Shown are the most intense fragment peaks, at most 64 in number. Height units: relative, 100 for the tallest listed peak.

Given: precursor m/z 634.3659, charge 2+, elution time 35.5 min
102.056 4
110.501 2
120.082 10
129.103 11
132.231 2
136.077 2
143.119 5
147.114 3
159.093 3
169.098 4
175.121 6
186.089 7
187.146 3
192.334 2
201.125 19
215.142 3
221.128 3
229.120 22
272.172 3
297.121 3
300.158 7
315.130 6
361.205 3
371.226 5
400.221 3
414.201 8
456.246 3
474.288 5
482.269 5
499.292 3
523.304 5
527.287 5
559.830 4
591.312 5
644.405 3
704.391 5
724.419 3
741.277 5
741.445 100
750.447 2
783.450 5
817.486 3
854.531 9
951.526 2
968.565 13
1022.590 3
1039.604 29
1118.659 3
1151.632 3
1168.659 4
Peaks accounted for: imm(E) (102.056), imm(W) (159.093), int. PA (169.098), y1 (175.121), int. AN (186.089), a2 (201.125), b2 (229.120), int. EAN-H2O (297.121), b3 (300.158), int. EAN (315.130), y2 (361.205), y6++ (371.226), b4 (414.201), y3 (474.288), a5 (499.292), b5 (527.287), y6-NH3 (724.419), y6 (741.445), y7 (854.531), y8 (968.565), y9-NH3 (1022.590), y9 (1039.604), y10-NH3 (1151.632), y10 (1168.659)
Candidates:
1. VEANLPAVLWR, 0.99
Modified residues: none; Theoretical neutral mass: 1266.7085 Da; Backbone bonds with an ion: 8 of 10; From protein: PilZ domain-containing protein (C3Y92_00405, A0A4P6HFB0); Position in protein: 123-133; Order not shown by the fragments: P6-V8

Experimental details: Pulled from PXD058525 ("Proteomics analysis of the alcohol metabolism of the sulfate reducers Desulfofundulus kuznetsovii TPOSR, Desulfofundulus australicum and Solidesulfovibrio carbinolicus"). Recorded for this sample: material: cells; genotype: wild type; treatment: electron donor: methanol; dose: 20 mM; medium: sulfate basal medium with cobalt and vitamin B12; time: mid-exponential phase. Peptides were generated by digestion with trypsin. Spectra from Orbitrap Exploris 480, fragmentation method HCD.